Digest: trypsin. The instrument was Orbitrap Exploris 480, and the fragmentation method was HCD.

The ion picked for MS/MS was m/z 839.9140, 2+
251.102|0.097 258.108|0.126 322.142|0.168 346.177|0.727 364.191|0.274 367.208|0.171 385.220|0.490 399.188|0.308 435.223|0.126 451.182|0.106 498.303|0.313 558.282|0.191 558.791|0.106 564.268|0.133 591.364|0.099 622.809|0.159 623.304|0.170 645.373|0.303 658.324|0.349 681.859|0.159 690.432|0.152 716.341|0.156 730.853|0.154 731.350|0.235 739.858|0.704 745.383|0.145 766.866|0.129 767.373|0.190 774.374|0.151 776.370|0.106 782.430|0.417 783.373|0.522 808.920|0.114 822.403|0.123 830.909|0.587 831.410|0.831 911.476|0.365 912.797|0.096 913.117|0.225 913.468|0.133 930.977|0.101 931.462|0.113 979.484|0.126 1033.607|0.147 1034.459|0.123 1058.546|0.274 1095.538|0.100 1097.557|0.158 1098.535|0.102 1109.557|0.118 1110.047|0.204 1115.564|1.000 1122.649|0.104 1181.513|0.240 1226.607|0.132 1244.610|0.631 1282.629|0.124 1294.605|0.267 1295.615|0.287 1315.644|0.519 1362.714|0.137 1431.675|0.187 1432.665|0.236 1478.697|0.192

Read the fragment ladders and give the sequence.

At charge 2+, a precursor m/z of 839.9140 gives a neutral mass of 1677.813 Da.

y ladder from the C-terminus, baseline water + proton = 19.018:
y 385.220: +366.202 = an open gap
y 498.303: +113.083 = L/I
y 645.373: +147.070 = F
y 782.430: +137.057 = H
y 911.476: +129.046 = E
y 1058.546: +147.070 = F
y 1115.564: +57.018 = G
y 1244.610: +129.046 = E
y 1315.644: +71.034 = A
y 1478.697: +163.053 = Y
From the end of the y ladder to the whole peptide (MH+): 200.12 = a gap (could be L/I + S, or T + V, in either order)

The b ions, taken from the N-terminus, build up from a proton (1.007):
b 364.191: +363.184 = an open gap
b 435.223: +71.032 = A
b 564.268: +129.045 = E
b 1034.459: +470.191 = an open gap
b 1181.513: +147.054 = F
b 1294.605: +113.092 = L/I
b 1431.675: +137.070 = H
Last b ion to whole peptide (MH+, less water): 229.14 = a gap (could be K + T, in either order)

Sequence with mass gaps: <gap 200.12>YAEGFEHFLH<gap 229.14>. Read L as L or I.

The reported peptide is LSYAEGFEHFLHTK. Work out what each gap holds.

200.12 Da is LS, whose residues add up to 200.116.
229.14 Da is TK, whose residues add up to 229.143.
Calculated mass 1677.815 Da; observed 1677.813 Da.

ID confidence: confident, 99%
Interpreted peaks:
* 251.102 = internal SY
* 258.108 = internal AEG
* 322.142 = internal SYA
* 346.177 = b3-H2O
* 364.191 = b3
* 367.208 = y3-H2O
* 385.220 = y3
* 435.223 = b4
* 451.182 = internal SYAE
* 498.303 = y4
* 558.282 = y9^2
* 564.268 = b5
* 622.809 = y10^2
* 645.373 = y5
* 658.324 = y11^2
* 716.341 = b12^2
* 730.853 = y12-H2O^2
* 731.350 = y12-NH3^2
* 739.858 = y12^2
* 766.866 = b13^2
* 767.373 = b13^2 13C
* 774.374 = y13-H2O^2
* 782.430 = y6
* 783.373 = y13^2
* 830.909 = precursor-H2O^2
* 831.410 = precursor-NH3^2
* 911.476 = y7
* 1034.459 = b9
* 1058.546 = y8
* 1097.557 = y9-H2O
* 1098.535 = y9-NH3
* 1115.564 = y9
* 1181.513 = b10
* 1226.607 = y10-H2O
* 1244.610 = y10
* 1294.605 = b11
* 1295.615 = b11 13C
* 1315.644 = y11
* 1431.675 = b12
* 1478.697 = y12